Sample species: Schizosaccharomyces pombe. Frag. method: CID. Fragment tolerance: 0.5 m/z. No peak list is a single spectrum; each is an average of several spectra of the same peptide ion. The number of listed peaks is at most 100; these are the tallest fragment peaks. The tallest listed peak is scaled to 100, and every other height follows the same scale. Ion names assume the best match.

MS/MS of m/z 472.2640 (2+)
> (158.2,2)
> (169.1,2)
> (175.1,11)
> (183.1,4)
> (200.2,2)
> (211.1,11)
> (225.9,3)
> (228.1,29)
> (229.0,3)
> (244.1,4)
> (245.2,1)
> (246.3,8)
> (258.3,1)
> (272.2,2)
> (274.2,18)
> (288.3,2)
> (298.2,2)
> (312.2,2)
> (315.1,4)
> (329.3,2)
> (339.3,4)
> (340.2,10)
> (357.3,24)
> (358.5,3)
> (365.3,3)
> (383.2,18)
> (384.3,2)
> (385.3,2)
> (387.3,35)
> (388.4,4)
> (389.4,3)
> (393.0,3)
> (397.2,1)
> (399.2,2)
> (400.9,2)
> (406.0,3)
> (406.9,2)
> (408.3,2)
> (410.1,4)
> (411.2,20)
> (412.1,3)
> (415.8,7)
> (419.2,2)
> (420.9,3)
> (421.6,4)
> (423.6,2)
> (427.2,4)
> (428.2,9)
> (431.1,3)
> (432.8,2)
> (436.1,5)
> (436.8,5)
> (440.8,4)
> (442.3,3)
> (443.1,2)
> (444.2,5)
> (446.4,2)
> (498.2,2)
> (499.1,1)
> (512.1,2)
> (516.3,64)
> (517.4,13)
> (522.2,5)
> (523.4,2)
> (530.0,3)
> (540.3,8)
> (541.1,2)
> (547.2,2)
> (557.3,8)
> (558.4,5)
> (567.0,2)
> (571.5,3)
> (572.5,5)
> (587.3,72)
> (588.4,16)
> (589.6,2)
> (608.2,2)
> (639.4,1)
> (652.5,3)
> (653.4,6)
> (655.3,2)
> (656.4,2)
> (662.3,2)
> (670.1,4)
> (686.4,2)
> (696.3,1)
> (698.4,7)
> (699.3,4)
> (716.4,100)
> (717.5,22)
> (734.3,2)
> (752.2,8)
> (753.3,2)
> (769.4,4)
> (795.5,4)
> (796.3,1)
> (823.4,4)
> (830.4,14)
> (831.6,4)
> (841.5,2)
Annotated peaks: 175.1 [y1], 274.2 [y2], 387.3 [y3], 516.3 [y4], 587.3 [y5], 716.4 [y6], 830.4 [y7], 228.1 [b2], 357.3 [b3], 428.2 [b4], 557.3 [b5], 769.4 [b7], 698.4 [y6-H2O], 211.1 [b2-NH3], 340.2 [b3-NH3], 410.1 [b4-H2O], 411.2 [b4-NH3], 540.3 [b5-NH3], 653.4 [b6-NH3], 200.2 [a2], 388.4 [y3 isotope], 412.1 [b4-NH3 isotope], 517.4 [y4 isotope], 588.4 [y5 isotope], 717.5 [y6 isotope], 831.6 [y7 isotope]
Assignment: LNEAEIVR
Certainty: 99%
Other candidates: nothing close
Modifications: none; Molecular formula: C40H70N12O14; Bonds covered: 7 of 7; Protein: GMP synthase [glutamine-hydrolyzing] (gua2, Q9P772); Location: 276-283; Taxon: Schizosaccharomyces pombe